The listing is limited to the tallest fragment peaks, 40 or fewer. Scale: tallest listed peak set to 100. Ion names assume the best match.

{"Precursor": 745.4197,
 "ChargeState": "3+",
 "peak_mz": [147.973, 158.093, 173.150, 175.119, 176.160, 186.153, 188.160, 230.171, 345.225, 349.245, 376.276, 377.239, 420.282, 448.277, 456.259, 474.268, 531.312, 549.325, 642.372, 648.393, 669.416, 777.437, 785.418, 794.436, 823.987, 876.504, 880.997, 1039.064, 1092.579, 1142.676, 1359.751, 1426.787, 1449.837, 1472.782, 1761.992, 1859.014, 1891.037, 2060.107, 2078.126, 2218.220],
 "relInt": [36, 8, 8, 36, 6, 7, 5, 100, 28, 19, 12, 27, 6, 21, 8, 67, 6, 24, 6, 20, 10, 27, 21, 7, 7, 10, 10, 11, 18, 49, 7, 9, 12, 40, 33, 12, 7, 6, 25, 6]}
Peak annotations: 175.12 is y1 +R; 345.23 is y3 +GL; 474.27 is y4 +E; 785.42 is y7 +PVD; 1142.68 is y8 +K[TMT6plex]; 377.24 is b1 +[TMT6plex]-F; 448.28 is b2 +A; 549.33 is b3 +T; 648.39 is b4 +V; 777.44 is b5 +E; 876.50 is b6 +V; 1092.58 is b8 +TD; 1449.84 is b9 +K[TMT6plex]; 881.00 is b12++ +PVD; 158.09 is y1-NH3; 456.26 is y4-H2O; 531.31 is b3-H2O; 349.25 is a1; 420.28 is a2; 669.42 is internal-DK[TMT6plex]PV; 230.17 is tag ion
Best hit: [TMT6plex]-FATVEVTDK[TMT6plex]PVDEGLR (confident, 99%)
Elemental formula: C94[13C]8H166N22[15N]2O31
Monoisotopic mass: 2233.2360 Da
Precursor error: +0.6 ppm
Share of listed intensity explained: 68%
Backbone bonds with an ion: 11 of 15
Precursor neutral mass: 2233.237 Da

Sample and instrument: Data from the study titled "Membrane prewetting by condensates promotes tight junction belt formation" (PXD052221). Biological source: Canis lupus familiaris. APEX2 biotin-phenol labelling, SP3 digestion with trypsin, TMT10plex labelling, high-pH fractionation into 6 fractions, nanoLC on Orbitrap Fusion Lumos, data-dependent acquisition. Conditions of this sample: strain: MDCK-II. Digestion enzyme: trypsin. Recorded on Orbitrap Fusion Lumos.